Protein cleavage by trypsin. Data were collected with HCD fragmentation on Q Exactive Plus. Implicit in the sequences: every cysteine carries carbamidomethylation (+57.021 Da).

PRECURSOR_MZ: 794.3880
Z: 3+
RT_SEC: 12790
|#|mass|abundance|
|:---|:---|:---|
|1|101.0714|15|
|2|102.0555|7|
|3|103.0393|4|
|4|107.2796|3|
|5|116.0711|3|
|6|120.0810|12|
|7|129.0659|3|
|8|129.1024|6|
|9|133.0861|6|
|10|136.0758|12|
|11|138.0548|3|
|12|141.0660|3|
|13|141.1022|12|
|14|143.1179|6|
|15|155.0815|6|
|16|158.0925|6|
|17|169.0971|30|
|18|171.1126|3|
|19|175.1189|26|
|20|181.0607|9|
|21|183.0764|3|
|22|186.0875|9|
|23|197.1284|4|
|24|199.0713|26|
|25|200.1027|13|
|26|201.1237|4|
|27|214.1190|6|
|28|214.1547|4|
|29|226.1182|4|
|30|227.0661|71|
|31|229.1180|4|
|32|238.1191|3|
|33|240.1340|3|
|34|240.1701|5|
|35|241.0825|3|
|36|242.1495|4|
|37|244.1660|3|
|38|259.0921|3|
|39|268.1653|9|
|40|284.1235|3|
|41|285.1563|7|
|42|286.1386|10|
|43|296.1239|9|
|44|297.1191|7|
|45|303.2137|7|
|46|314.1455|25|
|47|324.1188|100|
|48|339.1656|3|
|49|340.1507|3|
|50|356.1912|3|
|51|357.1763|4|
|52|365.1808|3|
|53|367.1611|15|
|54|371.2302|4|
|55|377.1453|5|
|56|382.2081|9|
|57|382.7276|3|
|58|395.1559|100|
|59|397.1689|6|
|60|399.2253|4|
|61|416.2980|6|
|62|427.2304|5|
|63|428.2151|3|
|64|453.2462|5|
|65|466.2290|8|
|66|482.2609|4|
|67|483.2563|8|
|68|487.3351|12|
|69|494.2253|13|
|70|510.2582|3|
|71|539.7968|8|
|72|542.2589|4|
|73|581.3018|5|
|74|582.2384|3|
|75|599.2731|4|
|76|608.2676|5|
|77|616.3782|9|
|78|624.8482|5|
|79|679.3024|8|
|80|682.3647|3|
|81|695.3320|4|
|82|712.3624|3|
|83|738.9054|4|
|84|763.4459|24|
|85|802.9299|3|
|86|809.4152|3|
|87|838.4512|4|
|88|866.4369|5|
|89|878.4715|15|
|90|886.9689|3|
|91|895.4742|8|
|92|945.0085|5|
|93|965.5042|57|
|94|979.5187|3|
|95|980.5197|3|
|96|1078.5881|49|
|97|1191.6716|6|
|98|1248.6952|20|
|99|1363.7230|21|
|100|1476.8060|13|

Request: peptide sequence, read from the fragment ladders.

The precursor m/z of 794.3880 at charge 3+ translates to a neutral mass of 2380.142 Da.

With water plus a proton (19.018) as the starting point, the y ladder from the C-terminus reads:
y1 175.1189: +156.1011 = R
y2 303.2137: +128.0948 = K
y3 416.2980: +113.0843 = L/I
y4 487.3351: +71.0371 = A
y5 616.3782: +129.0431 = E
y6 763.4459: +147.0677 = F
y7 878.4715: +115.0256 = D
y8 965.5042: +87.0327 = S
y9 1078.5881: +113.0839 = L/I
y10 1191.6716: +113.0835 = L/I
y11 1248.6952: +57.0236 = G
y12 1363.7230: +115.0278 = D
y13 1476.8060: +113.0830 = L/I
Difference between MH+ and the last y ion: 904.34 = a gap, not read here

Together the steps give <904.34>LDGLLSDFEALKR, with each open stretch written as its mass. L = Leu or Ile.

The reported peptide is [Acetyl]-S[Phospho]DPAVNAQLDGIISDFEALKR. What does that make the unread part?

904.34 = [Acetyl]-S[Phospho]DPAVNAQ (calculated 904.333)
Total: 2380.131 Da calculated, 2380.142 Da from the precursor.

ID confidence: confident, 99%
Peak identities: immonium Q 101.0714, immonium E 102.0555, immonium F 120.0810, internal PA-CO 141.1022, internal AV-CO 143.1179, y1-NH3 158.0925, internal PA 169.0971, internal AV 171.1126, y1 175.1189, internal NA 186.0875, internal AQ 200.1027, internal IS 201.1237, internal VN 214.1190, internal QL-CO 214.1547, b2-H3PO4 227.0661, internal LD 229.1180, internal QL 242.1495, internal PAV 268.1653, internal DPA 284.1235, internal AVN 285.1563, internal LDG 286.1386, y2 303.2137, internal NAQ 314.1455, b3-H3PO4 324.1188, internal AVNA 356.1912, internal QLD 357.1763, internal GIIS 371.2302, internal PAVN 382.2081, b4-H3PO4 395.1559, internal LDGI 399.2253, y3 416.2980, internal NAQL 427.2304, internal AQLD 428.2151, internal PAVNA 453.2462, y8(2+) 483.2563, y4 487.3351, b5-H3PO4 494.2253, y9(2+) 539.7968, internal PAVNAQ 581.3018, b6-H3PO4 608.2676, y5 616.3782, y11(2+) 624.8482, b7-H3PO4 679.3024, y12(2+) 682.3647, y13(2+) 738.9054, y6 763.4459, y14(2+) 802.9299, y15(2+) 838.4512, y7 878.4715, y16-NH3(2+) 886.9689, y16(2+) 895.4742, y17(2+) 945.0085, y8 965.5042, y18(2+) 980.5197, y9 1078.5881, y10 1191.6716, y11 1248.6952, y12 1363.7230, y13 1476.8060